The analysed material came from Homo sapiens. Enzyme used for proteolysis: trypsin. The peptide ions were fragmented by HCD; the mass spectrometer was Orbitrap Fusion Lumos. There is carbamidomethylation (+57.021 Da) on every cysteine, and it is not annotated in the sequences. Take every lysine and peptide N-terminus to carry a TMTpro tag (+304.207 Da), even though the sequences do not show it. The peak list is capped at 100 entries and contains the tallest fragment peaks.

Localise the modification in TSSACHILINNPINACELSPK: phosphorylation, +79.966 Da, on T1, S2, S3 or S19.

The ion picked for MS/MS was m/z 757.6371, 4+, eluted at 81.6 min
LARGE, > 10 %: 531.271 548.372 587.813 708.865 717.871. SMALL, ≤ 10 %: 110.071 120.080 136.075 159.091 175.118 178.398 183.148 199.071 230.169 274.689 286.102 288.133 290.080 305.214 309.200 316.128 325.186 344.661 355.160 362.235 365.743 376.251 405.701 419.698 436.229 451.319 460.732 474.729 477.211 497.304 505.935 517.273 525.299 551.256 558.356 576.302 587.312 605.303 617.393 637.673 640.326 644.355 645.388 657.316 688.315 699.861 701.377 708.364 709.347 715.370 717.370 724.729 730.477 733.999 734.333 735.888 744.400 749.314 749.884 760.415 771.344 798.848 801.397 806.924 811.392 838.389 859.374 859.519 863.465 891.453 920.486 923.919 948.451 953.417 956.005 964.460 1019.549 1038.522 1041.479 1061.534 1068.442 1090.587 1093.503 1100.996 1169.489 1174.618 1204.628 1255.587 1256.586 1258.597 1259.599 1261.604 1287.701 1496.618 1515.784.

Site: S19. Peptide: TSSACHILINNPINACELS[+79.9663]PK. The assignment to S19 agrees with b7 2+ at 531.271, b8 2+ at 587.813 and b10 2+ at 701.377, while the assignment to S3 does not. On the basis of b7 2+ at 531.271, b8 2+ at 587.813 and b10 2+ at 701.377, the site that fits is S19, not S2. The evidence from b7 2+ at 531.271, b8 2+ at 587.813 and b10 2+ at 701.377 fits S19 and not T1.

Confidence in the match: confident
Fragment annotation: {"110.071": "immonium H", "274.689": "y2 2+", "305.214": "cleaved tag", "309.200": "y3-H3PO4 2+", "325.186": "int(NPI)", "365.743": "y4-H3PO4 2+", "451.319": "y1", "474.729": "b6 2+", "531.271": "b7 2+", "548.372": "y2", "587.813": "b8 2+", "617.393": "y3-H3PO4", "644.355": "b9 2+", "701.377": "b10 2+", "715.370": "y3", "730.477": "y4-H3PO4", "749.884": "b11-NH3 2+", "806.924": "b12 2+", "811.392": "b5", "859.519": "y5-H3PO4", "863.465": "b13 2+", "920.486": "b14 2+", "948.451": "b6", "956.005": "b15 2+", "1019.549": "y6-H3PO4", "1061.534": "b7", "1090.587": "y7-H3PO4", "1174.618": "b8", "1204.628": "y8-H3PO4", "1259.599": "y19-NH3 2+", "1287.701": "b9", "1515.784": "b11"}